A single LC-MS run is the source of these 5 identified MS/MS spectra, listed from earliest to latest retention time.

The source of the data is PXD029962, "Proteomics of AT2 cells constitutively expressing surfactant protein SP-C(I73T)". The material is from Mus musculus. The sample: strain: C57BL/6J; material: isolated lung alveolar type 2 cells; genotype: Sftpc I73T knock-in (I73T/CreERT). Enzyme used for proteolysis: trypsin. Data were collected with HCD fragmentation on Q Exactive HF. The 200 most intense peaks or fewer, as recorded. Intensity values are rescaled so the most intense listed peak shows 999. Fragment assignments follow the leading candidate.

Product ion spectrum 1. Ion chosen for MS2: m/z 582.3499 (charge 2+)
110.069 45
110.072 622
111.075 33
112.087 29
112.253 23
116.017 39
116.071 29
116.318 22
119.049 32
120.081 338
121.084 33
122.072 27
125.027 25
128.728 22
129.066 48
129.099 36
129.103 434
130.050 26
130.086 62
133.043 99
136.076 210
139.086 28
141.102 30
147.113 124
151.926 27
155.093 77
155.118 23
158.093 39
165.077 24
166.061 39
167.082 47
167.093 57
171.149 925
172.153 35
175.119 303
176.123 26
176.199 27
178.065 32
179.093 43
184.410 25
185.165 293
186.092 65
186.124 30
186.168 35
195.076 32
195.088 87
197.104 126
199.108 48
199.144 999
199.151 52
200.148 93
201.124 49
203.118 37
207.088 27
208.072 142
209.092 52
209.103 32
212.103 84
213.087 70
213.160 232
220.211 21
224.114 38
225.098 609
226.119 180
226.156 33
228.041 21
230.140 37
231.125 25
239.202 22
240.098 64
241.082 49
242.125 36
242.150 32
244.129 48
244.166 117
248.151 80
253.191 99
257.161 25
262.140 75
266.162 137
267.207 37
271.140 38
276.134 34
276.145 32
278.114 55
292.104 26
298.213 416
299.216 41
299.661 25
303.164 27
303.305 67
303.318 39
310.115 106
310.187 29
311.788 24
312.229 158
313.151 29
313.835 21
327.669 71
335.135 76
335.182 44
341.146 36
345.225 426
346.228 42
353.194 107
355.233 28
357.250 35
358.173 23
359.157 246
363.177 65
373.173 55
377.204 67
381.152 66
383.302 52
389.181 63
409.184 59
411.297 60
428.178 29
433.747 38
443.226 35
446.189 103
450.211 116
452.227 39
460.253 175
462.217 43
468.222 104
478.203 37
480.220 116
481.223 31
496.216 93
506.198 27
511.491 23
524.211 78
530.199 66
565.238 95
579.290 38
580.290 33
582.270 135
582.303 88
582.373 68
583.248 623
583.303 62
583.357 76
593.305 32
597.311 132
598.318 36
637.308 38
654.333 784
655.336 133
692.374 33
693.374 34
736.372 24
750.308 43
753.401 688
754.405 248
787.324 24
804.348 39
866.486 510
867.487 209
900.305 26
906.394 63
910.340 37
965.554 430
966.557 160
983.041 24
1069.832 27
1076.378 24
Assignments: y1 175.119, y3 345.225, y4 460.253, y5 597.311, y6 654.333, y6 2+ 327.669, y7 753.401, y7 2+ 377.204, y8 866.486, y8 2+ 433.747, y9 965.554, b2 199.144, b3 298.213, b4 411.297, y1-NH3 158.093, y2-NH3 257.161, y4-NH3 443.226, y6-NH3 637.308, y7-NH3 736.372, a2 171.149, a4 383.302, int GH-CO 167.093, int VL-CO 185.165, int GH 195.088, int VL 213.160, int GHD 310.115, int VVL 312.229, int GHDA 381.152, int VGHD 409.184, immonium H 110.072, immonium R-NH3 112.087, immonium H isotope 111.075, a2 isotope 172.153, y1 isotope 176.123, int VL-CO isotope 186.168, b2 isotope 200.148, b3 isotope 299.216, y3 isotope 346.228, y5 isotope 598.318, y6 isotope 655.336, y7 isotope 754.405, y8 isotope 867.487, y9 isotope 966.557
Best match: VVVLVGHDAVR (very high)
Modifications: none; Monoisotopic mass: 1162.6822 Da; Cleavages seen: 8 of 10; Taxon: Mus musculus; Residues whose order the peaks leave open: A9-V10
Likely co-fragmented peptide: YNGVFQEC[Carbamidomethyl]C[Carbamidomethyl]QAEDK, 3+, precursor 583.24. Ions: y1 147.113, y2 262.140, b2 278.114, b3 335.135, y4 462.217, y6 750.308, y7 910.340

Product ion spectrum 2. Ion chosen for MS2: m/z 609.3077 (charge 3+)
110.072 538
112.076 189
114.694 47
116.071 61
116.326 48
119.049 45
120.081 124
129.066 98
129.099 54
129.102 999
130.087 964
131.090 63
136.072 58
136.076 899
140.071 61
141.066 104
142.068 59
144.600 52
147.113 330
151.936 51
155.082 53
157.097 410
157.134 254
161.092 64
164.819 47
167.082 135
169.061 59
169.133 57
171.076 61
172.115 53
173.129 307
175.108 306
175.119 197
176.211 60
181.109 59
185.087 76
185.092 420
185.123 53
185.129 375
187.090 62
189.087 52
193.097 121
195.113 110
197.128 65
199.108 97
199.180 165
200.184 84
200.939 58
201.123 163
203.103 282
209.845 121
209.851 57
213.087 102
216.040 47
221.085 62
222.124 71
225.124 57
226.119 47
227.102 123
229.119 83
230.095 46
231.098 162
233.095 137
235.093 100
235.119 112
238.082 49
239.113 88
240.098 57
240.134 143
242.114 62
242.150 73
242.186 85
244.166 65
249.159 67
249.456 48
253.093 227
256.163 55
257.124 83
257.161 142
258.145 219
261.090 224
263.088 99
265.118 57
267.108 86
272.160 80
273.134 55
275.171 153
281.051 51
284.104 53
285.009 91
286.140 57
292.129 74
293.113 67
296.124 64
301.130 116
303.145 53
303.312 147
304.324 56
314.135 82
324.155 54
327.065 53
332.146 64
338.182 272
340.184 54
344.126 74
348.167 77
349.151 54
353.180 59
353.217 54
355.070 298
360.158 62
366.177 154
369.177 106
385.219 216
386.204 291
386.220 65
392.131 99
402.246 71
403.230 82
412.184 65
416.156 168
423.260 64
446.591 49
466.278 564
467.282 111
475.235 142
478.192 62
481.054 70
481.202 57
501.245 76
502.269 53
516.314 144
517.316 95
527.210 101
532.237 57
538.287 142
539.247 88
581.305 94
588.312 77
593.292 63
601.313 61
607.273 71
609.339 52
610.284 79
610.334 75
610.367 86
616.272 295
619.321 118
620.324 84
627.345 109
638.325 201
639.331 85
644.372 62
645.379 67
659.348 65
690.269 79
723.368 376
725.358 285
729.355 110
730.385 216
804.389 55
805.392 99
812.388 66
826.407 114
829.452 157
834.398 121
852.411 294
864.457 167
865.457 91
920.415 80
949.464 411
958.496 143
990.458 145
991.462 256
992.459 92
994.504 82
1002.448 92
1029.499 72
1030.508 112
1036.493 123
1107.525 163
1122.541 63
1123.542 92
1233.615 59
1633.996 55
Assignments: y1 147.113, y2 275.171, y3 403.230, y4 516.314, y5 644.372, y7 864.457, y9 1122.541, b2 203.103, b3 332.146, y1-H2O 129.102, y1-NH3 130.087, y2-H2O 257.161, y2-NH3 258.145, y3-H2O 385.219, y3-NH3 386.204, y5-NH3 627.345, y10-NH3 1233.615, b2-H2O 185.092, b3-H2O 314.135, b9-NH3 1002.448, a2 175.108, int GYQ 349.151, int EGYQ 478.192, int EMLK 502.269, immonium Y 136.076, y1-NH3 isotope 131.090, y3-H2O isotope 386.220, y4 isotope 517.316, y7 isotope 865.457
Best match: TTEMLKEEGYQIQQK (high)
Modifications: none; Monoisotopic mass: 1824.8928 Da; Cleavages seen: 9 of 14; Taxon: Mus musculus; Residues whose order the peaks leave open: M4-K6, G9-Y10
Likely co-fragmented peptide: SLYHDITGDTSGDYRK, 3+, precursor 609.95. Ions: b2 201.123, y3 466.278, b4 501.245, y4 581.305, b5 616.272, y5 638.325, y6 725.358, b6 729.355, y7 826.407

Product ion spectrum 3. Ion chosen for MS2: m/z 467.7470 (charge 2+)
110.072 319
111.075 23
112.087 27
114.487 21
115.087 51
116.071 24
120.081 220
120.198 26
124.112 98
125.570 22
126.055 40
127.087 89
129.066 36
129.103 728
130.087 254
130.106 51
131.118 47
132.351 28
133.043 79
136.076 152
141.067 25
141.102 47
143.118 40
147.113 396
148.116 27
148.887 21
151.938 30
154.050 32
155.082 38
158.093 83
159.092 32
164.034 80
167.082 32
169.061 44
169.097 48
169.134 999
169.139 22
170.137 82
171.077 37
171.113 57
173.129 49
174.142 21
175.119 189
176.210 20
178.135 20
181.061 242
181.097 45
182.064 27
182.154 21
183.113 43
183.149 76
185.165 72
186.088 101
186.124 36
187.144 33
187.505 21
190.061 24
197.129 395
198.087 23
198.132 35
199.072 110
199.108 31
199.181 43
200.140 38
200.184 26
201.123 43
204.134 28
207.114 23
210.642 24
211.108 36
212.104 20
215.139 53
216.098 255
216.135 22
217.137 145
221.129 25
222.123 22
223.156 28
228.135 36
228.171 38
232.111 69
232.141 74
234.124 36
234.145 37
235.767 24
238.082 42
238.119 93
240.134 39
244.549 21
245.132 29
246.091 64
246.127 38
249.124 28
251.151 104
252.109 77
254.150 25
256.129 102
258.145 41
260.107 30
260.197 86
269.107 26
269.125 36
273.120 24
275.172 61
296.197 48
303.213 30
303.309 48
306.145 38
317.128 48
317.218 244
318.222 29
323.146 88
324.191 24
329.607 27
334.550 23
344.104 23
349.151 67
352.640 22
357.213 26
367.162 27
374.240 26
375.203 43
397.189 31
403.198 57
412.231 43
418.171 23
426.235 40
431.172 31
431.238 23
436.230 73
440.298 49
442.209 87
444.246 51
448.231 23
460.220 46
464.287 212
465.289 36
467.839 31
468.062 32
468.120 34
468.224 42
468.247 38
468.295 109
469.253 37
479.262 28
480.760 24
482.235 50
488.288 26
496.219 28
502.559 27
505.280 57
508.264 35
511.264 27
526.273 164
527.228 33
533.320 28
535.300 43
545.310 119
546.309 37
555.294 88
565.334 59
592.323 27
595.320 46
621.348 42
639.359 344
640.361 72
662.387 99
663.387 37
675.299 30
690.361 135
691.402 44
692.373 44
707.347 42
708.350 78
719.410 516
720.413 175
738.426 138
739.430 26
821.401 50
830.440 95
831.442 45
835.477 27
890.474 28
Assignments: y1 147.113, y2 260.197, y3 374.240, y4 505.280, y6 690.361, y7 821.401, b2 245.132, b6 675.299, y1-H2O 129.103, y1-NH3 130.087, y3-NH3 357.213, a2 217.137, y1-H2O isotope 130.106, y1 isotope 148.116
Best match: LMGQMNIK (high)
Modifications: none; Monoisotopic mass: 933.4776 Da; Cleavages seen: 6 of 7; Taxon: Mus musculus; Residues whose order the peaks leave open: G3-Q4

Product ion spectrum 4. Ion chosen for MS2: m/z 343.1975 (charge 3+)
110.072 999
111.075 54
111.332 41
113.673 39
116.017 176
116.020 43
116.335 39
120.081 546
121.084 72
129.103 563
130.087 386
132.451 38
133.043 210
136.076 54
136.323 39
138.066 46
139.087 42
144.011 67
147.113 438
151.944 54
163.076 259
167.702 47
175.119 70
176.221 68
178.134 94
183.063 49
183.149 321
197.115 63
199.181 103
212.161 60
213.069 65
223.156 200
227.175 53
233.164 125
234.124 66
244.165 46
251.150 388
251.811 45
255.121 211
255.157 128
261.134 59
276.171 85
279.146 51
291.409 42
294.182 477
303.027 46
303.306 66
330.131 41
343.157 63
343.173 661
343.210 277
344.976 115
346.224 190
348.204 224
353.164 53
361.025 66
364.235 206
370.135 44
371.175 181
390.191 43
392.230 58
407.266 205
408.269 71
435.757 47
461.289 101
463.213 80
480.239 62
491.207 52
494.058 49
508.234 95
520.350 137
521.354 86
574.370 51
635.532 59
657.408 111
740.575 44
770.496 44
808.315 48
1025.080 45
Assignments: y1 147.113, y2 294.182, y3 407.266, y4 520.350, y5 657.408, y6 770.496, b3 371.175, b4 508.234, y1-H2O 129.103, y1-NH3 130.087, y2-H2O 276.171, b3-H2O 353.164, a1 133.043, a4 480.239, int II-CO 199.181, int LH-CO 223.156, int II 227.175, int LH 251.150, int PLH 348.204, int LHI 364.235, int PLHI 461.289, int PLHII 574.370, immonium H 110.072, immonium F 120.081, immonium H isotope 111.075, immonium F isotope 121.084, y3 isotope 408.269, y4 isotope 521.354
Best match: C[Carbamidomethyl]PLHIIFK (very high)
Modifications: carbamidomethylation on C1; Monoisotopic mass: 1026.5685 Da; Cleavages seen: 6 of 7; Residues whose order the peaks leave open: C1-P2

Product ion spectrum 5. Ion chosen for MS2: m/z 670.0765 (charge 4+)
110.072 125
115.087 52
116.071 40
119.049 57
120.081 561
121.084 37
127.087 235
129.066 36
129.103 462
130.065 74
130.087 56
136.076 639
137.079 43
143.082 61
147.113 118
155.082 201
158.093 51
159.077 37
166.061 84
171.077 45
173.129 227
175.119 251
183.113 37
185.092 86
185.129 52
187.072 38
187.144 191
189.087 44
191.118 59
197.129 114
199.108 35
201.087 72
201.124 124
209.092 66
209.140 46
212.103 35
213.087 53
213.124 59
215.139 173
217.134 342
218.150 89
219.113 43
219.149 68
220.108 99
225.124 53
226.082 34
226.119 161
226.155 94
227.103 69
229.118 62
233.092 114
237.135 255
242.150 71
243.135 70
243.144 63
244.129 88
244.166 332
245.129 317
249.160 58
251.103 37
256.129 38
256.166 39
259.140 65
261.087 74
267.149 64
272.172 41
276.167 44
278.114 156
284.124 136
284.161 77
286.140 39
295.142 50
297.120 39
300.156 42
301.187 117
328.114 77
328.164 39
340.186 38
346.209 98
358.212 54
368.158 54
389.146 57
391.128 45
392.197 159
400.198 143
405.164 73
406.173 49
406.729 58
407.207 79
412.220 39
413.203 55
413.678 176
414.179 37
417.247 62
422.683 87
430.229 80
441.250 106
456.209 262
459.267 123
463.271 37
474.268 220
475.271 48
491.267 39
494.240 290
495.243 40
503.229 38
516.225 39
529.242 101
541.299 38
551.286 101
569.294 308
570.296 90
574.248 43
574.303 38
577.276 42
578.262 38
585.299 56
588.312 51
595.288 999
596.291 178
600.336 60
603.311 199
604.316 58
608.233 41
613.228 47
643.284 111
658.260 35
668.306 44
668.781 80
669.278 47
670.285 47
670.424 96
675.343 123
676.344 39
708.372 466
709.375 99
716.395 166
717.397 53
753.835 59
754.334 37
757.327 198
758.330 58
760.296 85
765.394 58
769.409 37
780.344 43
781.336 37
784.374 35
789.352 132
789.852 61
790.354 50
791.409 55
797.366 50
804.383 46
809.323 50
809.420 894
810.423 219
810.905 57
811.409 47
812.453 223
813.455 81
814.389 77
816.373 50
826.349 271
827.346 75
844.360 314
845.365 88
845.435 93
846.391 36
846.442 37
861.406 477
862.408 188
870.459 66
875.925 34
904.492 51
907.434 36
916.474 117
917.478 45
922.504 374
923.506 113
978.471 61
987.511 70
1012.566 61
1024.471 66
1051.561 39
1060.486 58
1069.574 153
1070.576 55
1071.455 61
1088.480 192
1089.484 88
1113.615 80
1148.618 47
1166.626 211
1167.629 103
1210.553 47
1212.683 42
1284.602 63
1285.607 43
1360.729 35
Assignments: y1 147.113, y2 218.150, y4 346.209, y5 417.247, y6 474.268, y7 603.311, y8 716.395, y9 845.435, y10 916.474, y11 987.511, b2 243.144, b5 574.248, b9 2+ 503.229, b14 2+ 753.835, b15 2+ 789.352, y1-H2O 129.103, y1-NH3 130.087, y2-NH3 201.124, y7-H2O 585.299, b2-NH3 226.119, b15-H2O 2+ 780.344, y6 isotope 475.271, y7 isotope 604.316, y8 isotope 717.397, b14 2+ isotope 754.334, b15 2+ isotope 789.852, b15 2+ 2nd isotope 790.354, y9 isotope 846.442, y10 isotope 917.478
Best match: NKSEDSTKDDTDLGALAAEIEGAGAAK (high)
Modifications: none; Monoisotopic mass: 2676.2726 Da; Cleavages seen: 15 of 26; Taxon: Mus musculus; Residues whose order the peaks leave open: N1-K2, S3-D5, S6-D9, D10-G14, G24-A25